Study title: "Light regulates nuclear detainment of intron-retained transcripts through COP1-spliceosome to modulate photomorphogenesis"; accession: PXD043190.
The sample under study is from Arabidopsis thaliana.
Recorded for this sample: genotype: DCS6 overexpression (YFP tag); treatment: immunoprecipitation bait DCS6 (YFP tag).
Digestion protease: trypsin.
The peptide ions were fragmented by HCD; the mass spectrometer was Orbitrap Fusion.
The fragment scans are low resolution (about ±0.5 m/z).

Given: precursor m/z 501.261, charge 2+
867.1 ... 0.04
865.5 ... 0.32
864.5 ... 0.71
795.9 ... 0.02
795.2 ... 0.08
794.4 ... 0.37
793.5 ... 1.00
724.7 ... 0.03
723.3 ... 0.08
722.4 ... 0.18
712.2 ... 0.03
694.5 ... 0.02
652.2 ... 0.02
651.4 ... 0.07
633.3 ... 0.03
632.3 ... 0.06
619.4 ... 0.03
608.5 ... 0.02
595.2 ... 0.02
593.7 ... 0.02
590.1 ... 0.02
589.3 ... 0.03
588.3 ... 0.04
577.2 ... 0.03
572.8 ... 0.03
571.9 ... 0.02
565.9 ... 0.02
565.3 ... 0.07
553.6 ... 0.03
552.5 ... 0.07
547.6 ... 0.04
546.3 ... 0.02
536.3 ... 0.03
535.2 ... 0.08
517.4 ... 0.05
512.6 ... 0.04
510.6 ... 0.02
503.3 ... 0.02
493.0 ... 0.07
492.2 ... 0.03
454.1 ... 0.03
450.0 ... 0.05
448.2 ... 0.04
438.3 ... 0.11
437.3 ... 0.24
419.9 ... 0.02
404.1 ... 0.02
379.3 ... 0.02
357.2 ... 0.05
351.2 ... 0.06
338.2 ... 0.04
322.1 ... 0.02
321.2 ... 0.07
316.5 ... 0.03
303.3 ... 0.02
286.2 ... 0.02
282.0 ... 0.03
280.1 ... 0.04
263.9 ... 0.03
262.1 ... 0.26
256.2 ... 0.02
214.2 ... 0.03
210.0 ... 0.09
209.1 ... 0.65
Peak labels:
  338.2 y2 +YR
  437.3 y3 +V
  651.4 y5 +VD
  722.4 y6 +A
  793.5 y7 +A
  864.5 y8 +A
  209.1 b2 +HA
  280.1 b3 +A
  351.2 b4 +A
  565.3 b6 +VD
  321.2 y2-NH3
  535.2 y4-NH3
  262.1 b3-H2O
  536.3 y4-NH3 isotope
  723.3 y6 isotope
  794.4 y7 isotope
  865.5 y8 isotope
Best hit: HAAAVDVYR, high, 99%
Mods: none | Molecular formula: C44H68N14O13 | Calculated mass: 1000.5090 Da | Explained intensity: 72% | Bond coverage: 6 of 8 | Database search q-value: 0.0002 | Order not shown by the fragments: V5-D6, Y8-R9